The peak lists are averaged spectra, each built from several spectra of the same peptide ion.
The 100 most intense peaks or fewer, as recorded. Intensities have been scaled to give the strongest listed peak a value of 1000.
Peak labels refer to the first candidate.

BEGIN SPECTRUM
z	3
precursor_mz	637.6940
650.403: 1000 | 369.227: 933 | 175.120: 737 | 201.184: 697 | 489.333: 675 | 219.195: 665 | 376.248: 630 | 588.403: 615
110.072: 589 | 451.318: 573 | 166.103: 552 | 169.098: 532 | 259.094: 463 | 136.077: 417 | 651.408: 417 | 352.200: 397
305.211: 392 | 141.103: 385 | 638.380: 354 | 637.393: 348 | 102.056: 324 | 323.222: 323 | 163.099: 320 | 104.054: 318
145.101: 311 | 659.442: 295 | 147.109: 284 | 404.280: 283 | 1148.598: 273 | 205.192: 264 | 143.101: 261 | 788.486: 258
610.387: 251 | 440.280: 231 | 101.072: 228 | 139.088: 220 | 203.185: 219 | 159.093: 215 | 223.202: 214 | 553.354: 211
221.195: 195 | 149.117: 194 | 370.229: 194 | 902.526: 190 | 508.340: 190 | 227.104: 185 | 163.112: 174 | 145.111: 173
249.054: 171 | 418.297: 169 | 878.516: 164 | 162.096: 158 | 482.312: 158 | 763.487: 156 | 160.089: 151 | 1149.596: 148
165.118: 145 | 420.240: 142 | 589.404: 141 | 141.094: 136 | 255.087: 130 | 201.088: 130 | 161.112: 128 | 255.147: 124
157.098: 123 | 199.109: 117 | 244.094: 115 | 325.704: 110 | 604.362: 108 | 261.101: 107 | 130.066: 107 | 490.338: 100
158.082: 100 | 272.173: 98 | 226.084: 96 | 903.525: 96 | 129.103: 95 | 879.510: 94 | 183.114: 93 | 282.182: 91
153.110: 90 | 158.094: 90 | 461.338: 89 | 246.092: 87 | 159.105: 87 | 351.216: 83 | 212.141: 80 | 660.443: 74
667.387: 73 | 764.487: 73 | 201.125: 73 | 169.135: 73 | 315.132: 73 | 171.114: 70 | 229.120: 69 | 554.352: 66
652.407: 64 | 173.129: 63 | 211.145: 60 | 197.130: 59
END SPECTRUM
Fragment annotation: 102.056 [Imm-E] | 104.054 [Imm-M] | 158.094 [y1-NH3] | 175.120 [y1] | 255.147 [y2-NH3] | 272.173 [y2] | 282.182 [int(LPA)] | 305.211 [cleaved tag] | 315.132 [int(AEN)] | 325.704 [y6++] | 351.216 [y3-H2O] | 352.200 [y3-NH3] | 369.227 [y3] | 370.229 [y3 iso1] | 376.248 [b1] | 461.338 [a2] | 482.312 [y4] | 489.333 [b2] | 490.338 [b2 iso1] | 553.354 [y5] | 554.352 [y5 iso1] | 588.403 [b3] | 589.404 [b3 iso1] | 650.403 [y6] | 651.408 [y6 iso1] | 652.407 [y6 iso2] | 659.442 [b4] | 660.443 [b4 iso1] | 763.487 [y7] | 764.487 [y7 iso1] | 788.486 [b5] | 878.516 [y8] | 879.510 [y8 iso1] | 902.526 [b6] | 903.525 [b6 iso1] | 1148.598 [b8] | 1149.596 [b8 iso1]
Assignment: (itraq8)-ALVAENMDLPAIPPR
Estimated confidence: 99%
Molecular formula: C78[13C]7H143N22[15N]O24S; Theoretical neutral mass: 1910.0602 Da; Protein: Dipeptidyl carboxypeptidase (dcp, P24171); Taxon: Escherichia coli; Residues whose order the peaks leave open: none

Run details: The specimen is from Escherichia coli. Fragmented using HCD.